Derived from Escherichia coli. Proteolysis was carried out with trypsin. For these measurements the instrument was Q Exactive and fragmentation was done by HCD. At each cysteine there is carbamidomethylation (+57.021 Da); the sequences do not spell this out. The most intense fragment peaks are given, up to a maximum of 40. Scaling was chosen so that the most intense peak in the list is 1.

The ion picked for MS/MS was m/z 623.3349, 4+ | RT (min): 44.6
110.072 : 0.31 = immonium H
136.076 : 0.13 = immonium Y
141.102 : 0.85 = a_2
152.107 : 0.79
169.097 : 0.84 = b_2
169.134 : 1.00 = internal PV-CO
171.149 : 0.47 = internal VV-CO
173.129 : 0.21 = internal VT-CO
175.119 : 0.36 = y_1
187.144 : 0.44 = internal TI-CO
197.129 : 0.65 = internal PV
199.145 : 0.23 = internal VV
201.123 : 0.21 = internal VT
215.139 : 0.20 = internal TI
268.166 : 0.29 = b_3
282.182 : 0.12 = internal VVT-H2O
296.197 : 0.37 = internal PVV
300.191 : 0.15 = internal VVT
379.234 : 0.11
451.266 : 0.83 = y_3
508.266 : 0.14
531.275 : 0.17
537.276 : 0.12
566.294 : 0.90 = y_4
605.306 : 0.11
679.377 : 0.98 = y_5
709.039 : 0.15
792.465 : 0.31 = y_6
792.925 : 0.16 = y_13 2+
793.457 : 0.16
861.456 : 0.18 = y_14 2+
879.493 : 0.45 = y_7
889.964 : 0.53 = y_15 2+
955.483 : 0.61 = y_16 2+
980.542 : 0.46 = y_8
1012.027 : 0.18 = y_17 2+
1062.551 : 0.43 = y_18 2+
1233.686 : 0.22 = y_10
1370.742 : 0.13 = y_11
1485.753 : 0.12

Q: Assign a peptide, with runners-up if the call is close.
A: APVVTIMGHVDHGK[+68.0262]TSLLDYIR
How sure: high
Other possibilities: -

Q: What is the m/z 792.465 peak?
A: For m/z 792.465, the assignment is y_6: the last 6 residues (LLDYIR), charge 1+.

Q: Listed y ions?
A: y1, y3, y4, y5, y6, y7, y8, y10, y11, y13, y14, y15, y16, y17 and y18.

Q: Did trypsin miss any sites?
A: Zero missed sites.